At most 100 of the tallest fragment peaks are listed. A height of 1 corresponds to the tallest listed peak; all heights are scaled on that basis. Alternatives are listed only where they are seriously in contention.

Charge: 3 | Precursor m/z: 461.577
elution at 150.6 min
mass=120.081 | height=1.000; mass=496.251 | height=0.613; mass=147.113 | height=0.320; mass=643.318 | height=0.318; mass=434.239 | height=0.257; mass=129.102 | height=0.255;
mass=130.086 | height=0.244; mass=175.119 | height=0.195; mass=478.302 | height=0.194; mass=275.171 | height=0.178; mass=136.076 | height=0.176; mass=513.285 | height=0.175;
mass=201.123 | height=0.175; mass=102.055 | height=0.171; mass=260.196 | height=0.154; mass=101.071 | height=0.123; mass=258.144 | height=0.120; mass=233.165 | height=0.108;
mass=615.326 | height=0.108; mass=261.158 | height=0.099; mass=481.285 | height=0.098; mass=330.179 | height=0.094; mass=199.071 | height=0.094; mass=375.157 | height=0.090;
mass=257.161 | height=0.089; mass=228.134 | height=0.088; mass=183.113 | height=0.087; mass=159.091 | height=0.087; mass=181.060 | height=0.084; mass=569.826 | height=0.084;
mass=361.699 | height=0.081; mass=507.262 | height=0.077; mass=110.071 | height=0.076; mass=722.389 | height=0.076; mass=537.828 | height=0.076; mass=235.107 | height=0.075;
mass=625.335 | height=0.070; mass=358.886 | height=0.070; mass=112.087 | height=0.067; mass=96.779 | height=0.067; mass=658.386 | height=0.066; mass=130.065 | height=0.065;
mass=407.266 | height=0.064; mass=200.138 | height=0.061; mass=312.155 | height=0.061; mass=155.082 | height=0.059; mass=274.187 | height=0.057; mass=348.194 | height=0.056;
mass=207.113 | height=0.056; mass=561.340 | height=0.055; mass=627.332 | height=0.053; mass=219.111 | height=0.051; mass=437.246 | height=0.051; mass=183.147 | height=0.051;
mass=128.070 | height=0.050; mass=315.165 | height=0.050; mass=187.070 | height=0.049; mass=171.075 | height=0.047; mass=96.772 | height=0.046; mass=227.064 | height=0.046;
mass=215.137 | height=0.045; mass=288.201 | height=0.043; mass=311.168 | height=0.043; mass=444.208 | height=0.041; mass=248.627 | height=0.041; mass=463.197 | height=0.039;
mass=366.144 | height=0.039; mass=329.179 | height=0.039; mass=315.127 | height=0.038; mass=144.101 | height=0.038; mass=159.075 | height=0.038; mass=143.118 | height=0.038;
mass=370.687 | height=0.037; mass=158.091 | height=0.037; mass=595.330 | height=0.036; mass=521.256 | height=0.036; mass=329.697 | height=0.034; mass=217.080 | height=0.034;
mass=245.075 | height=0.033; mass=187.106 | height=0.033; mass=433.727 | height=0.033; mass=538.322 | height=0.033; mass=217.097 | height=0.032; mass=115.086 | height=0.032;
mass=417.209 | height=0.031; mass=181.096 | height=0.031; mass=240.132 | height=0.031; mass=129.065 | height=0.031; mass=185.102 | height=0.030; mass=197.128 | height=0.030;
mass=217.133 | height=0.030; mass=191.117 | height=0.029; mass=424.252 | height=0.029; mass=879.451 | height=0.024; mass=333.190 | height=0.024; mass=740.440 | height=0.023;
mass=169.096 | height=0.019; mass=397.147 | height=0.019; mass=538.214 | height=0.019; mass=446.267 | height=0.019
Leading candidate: EDIRFPM(ox)AFIK (firm)
Modified residues: oxidation on M7
Formula: C64H99N15O17S
Share of listed intensity explained: 54%
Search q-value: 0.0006
Neutral mass: 1381.709 Da
Specificity: one end was not made by the enzyme
Peak labels: y(1) +K 147.113 | y(2) +I 260.196 | y(3) +F 407.266 | y(4) +A 478.302 | y(5) +M(ox) 625.335 | y(6) +P 722.389 | y(6)^2 361.699 | y(8)^2 +RF 513.285 | y(9)^2 +I 569.826 | y(10)^2 +D 627.332 | b(2) +ED 245.075 | y(1)-H2O 129.102 | y(1)-NH3 130.086 | y(5)-CH4SO 561.340 | y(6)-CH4SO 658.386 | y(6)-CH4SO^2 329.697 | y(8)-CH4SO^2 481.285 | y(9)-CH4SO^2 537.828 | b(2)-H2O 227.064 | b(4)-H2O 496.251 | b(4)-H2O^2 248.627 | b(5)-H2O 643.318 | b(6)-H2O^2 370.687 | b(7)-H2O^2 444.208 | a(1) 102.055 | a(2) 217.080 | internal AF-CO 191.117 | internal AF 219.111 | internal FI-CO 233.165 | internal FI 261.158 | internal M(ox)AF 366.144 | internal FPM(ox)A 463.197 | immonium R-NH3 112.087 | immonium F 120.081 | y(9)-CH4SO^2 M+1 538.322

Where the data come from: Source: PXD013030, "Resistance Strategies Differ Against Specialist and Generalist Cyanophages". Recorded for this sample: organism: Synechococcus; treatment: cyanophage infection. Peptides were produced with trypsin as the protease. Setup: Q Exactive, HCD.